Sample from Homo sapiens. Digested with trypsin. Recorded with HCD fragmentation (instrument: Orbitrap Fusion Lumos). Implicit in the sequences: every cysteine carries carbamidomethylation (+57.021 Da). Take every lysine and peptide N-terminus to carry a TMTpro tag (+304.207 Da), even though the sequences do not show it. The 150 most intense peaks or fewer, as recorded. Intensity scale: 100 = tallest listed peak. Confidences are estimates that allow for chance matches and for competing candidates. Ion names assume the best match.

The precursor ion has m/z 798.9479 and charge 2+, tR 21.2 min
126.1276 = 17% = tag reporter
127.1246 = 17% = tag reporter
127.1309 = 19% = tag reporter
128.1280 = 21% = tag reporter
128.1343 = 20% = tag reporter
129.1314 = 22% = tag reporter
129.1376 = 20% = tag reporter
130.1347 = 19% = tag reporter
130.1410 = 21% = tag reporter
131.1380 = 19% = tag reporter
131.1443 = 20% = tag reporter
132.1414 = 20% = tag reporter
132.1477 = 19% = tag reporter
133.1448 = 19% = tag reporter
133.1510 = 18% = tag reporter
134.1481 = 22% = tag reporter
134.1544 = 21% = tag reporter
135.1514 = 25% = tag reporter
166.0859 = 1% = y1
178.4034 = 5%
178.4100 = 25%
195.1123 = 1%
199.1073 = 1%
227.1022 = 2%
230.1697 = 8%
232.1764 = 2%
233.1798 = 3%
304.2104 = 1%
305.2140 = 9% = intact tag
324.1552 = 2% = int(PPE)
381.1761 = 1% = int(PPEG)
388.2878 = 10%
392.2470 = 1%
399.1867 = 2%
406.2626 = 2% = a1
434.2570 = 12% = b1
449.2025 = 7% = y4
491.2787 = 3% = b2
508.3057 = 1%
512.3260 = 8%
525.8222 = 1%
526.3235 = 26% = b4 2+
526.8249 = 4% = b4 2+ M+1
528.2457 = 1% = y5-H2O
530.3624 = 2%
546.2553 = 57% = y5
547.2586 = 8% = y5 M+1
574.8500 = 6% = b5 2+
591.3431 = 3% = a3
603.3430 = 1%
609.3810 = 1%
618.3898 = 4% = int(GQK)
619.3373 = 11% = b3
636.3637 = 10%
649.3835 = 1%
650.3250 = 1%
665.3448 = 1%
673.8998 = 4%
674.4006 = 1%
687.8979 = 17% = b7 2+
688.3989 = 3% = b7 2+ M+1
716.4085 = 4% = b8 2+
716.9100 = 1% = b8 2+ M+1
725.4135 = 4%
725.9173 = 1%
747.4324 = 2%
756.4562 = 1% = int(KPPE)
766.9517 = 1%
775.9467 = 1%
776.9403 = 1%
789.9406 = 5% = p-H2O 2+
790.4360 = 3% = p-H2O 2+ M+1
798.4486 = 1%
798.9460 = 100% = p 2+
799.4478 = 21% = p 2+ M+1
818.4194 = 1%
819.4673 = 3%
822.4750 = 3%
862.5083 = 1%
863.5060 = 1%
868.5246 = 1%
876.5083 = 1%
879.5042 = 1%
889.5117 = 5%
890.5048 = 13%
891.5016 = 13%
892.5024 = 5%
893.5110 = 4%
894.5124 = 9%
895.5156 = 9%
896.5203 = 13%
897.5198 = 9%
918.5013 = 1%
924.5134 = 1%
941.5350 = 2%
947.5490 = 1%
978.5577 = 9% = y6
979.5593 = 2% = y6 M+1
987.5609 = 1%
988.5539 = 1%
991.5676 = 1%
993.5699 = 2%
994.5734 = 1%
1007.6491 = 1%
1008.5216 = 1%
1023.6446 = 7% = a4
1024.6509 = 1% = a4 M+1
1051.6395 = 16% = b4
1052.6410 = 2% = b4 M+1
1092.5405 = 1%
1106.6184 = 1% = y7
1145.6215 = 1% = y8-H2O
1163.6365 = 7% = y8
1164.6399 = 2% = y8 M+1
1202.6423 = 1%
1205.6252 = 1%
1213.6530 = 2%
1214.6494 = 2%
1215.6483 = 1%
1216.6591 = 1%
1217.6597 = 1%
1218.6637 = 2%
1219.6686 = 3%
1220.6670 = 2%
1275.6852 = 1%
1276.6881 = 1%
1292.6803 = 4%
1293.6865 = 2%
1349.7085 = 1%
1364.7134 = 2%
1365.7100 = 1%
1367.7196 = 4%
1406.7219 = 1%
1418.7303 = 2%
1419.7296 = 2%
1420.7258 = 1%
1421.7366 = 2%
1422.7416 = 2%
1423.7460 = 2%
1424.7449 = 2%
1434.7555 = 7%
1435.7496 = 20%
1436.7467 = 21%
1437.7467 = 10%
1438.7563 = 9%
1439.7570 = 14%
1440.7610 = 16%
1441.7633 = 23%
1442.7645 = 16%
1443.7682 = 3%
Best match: EGQKPPEGF, probability 0.99
PTMs: only the fixed ones; Calculated monoisotopic mass: 1595.8805 Da; Share of listed intensity explained: 65%; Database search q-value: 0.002; Species: Homo sapiens; Observed mass: 1595.881 Da; Specificity: one end was not made by the enzyme; Residues whose order the peaks leave open: P6-E7